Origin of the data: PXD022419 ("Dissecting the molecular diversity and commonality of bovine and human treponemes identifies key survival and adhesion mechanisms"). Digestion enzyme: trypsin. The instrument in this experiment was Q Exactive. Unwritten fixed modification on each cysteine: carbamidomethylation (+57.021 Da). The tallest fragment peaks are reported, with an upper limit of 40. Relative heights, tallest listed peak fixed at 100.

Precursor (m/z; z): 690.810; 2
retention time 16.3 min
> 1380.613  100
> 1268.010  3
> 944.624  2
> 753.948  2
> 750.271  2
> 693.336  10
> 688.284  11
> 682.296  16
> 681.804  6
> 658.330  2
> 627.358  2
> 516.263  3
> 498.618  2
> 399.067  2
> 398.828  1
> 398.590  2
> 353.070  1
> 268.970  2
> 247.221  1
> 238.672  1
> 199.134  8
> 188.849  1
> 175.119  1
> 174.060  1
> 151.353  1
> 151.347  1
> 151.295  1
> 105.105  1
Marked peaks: 175.12 [y1 +R], 693.34 [y7], 688.28 [b6], 681.80 [p-H2O++], 682.30 [p-NH3++], 1380.61 [p]
Top candidate: RAQGCDGAMSATR
Certainty: tentative, 60%
Precursor neutral mass: 1379.605 Da